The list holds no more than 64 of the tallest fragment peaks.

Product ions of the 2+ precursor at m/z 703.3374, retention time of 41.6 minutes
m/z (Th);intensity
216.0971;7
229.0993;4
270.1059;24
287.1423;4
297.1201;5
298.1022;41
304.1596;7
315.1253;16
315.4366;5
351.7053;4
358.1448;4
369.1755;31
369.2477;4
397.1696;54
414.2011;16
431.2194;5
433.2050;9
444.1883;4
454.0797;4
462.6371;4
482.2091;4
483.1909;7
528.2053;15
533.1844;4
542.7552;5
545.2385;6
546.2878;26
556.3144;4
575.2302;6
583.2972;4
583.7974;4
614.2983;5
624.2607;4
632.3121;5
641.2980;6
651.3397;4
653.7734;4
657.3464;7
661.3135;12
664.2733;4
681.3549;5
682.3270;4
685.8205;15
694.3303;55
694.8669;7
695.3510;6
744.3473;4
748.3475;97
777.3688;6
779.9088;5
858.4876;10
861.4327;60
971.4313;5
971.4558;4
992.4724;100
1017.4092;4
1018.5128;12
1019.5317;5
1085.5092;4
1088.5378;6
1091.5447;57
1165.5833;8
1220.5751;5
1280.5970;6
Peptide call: QE[Carbamidomethyl]VMISDLEER
Assignment confidence: outside chance
Other contenders: [Carbamidomethyl]-QEVMISDLEER (outside chance)
Observed mass: 1404.660 Da
Fragment matches for the first candidate: 304.16 y2, 433.21 y3, 546.29 y4, 661.31 y5, 748.35 y6, 861.43 y7, 431.22 y7(2+), 992.47 y8, 1091.54 y9, 414.20 b3, 545.24 b4, 297.12 b2-H2O, 298.10 b2-NH3, 397.17 b3-NH3, 641.30 b5-NH3, 694.33 p-H2O(2+)

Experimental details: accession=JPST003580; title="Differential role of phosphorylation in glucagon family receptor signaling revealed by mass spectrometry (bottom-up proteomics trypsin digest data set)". Species of origin: Homo sapiens. Sample details: strain: FreeStyle 293-F; material: cells; treatment: glucagon (1-29); dose: 1 µM; time: 10 min. Enzyme: trypsin.